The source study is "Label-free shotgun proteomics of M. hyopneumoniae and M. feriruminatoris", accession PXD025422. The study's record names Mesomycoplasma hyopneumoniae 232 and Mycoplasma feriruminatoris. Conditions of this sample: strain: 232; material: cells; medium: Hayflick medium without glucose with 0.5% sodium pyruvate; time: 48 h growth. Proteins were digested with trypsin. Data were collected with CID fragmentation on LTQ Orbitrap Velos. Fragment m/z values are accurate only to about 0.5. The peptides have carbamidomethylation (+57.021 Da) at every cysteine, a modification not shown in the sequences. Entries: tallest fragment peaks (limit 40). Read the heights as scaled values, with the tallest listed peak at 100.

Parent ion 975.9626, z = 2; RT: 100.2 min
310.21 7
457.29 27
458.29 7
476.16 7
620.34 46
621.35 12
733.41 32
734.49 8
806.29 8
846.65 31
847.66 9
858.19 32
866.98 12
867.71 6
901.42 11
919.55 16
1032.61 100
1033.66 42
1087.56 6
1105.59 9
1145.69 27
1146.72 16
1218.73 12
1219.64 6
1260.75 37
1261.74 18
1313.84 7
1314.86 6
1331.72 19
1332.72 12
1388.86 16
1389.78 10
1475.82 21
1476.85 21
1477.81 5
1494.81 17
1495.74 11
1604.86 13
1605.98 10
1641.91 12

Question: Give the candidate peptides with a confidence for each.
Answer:
1. SMQESQDLGELLYFYK	99%

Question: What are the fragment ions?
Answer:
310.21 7 y2
457.29 27 y3
458.29 7 none
476.16 7 b4
620.34 46 y4
621.35 12 y4 iso1
733.41 32 y5
734.49 8 y5 iso1
806.29 8 b7
846.65 31 y6
847.66 9 y6 iso1
858.19 32 y14-H2O++
866.98 12 y14++
867.71 6 none
901.42 11 b8-H2O
919.55 16 b8
1032.61 100 y8
1033.66 42 y8 iso1
1087.56 6 b10-H2O
1105.59 9 b10
1145.69 27 y9
1146.72 16 y9 iso1
1218.73 12 b11
1219.64 6 b11 iso1
1260.75 37 y10
1261.74 18 y10 iso1
1313.84 7 b12-H2O
1314.86 6 b12-H2O iso1
1331.72 19 b12
1332.72 12 b12 iso1
1388.86 16 y11
1389.78 10 y11 iso1
1475.82 21 y12
1476.85 21 y12 iso1
1477.81 5 none
1494.81 17 b13
1495.74 11 b13 iso1
1604.86 13 y13
1605.98 10 y13 iso1
1641.91 12 b14

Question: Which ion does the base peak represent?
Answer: The ion at m/z 1032.61 is y8, corresponding to the last 8 residues (GELLYFYK), charge 1+.